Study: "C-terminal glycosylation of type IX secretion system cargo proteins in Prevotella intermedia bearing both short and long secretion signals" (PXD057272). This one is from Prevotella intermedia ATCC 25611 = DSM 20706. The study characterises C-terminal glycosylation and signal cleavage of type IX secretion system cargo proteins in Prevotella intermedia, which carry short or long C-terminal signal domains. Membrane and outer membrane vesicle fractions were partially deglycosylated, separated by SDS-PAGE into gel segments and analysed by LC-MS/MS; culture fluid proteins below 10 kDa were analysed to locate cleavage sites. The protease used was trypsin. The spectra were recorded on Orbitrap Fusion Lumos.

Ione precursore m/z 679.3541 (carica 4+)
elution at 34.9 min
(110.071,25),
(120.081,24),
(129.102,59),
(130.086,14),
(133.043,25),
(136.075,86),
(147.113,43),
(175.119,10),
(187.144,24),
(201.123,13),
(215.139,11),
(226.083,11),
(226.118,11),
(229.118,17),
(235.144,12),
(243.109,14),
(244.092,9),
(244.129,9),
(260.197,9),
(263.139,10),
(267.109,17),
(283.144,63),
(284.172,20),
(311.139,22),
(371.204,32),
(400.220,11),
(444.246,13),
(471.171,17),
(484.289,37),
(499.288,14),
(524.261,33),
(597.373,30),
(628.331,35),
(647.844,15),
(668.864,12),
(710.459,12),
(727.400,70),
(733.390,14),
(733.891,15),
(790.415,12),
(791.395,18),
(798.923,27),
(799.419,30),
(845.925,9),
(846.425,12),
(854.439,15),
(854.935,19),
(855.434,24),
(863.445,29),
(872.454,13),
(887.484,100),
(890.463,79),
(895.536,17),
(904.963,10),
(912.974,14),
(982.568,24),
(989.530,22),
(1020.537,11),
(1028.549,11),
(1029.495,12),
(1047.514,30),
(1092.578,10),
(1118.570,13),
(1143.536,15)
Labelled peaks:
- 147.113: y1 +K
- 284.172: y2 +H
- 371.204: y3 +S
- 484.289: y4 +L
- 597.373: y5 +I
- 710.459: y6 +L
- 895.536: y8 +GQ
- 982.568: y9 +S
- 798.923: y14^2
- 863.445: y15^2 +E
- 912.974: y16^2 +V
- 872.454: y23^3
- 400.220: b4
- 499.288: b5 +V
- 628.331: b6 +E
- 727.400: b7 +V
- 890.463: b8 +Y
- 989.530: b9 +V
- 1118.570: b10 +E
- 130.086: y1-NH3
- 668.864: y12-H2O^2
- 733.390: y13-NH3^2
- 790.415: y14-NH3^2
- 854.439: y15-H2O^2
- 854.935: y15-NH3^2
- 129.102: a2
- 244.129: a3
- 201.123: internal LS
- 226.083: internal EN-H2O
- 229.118: internal VE
- 235.144: internal VY-CO
- 243.109: internal NQ
- 244.092: internal EN
- 263.139: internal VY
- 110.071: imm(H)
- 136.075: imm(Y)
- 733.891: y13-NH3^2 13C
- 799.419: y14^2 13C
- 855.434: y15-NH3^2 13C
Best hit: VGDKVEVYVENQEDKSGQLILSHK, 99%
Formula: C118H192N32O41 | Precursor mass error: -1.8 ppm | Bonds covered: 16 of 23 | Order not shown by the fragments: G2-K4, N11-K15, G17-Q18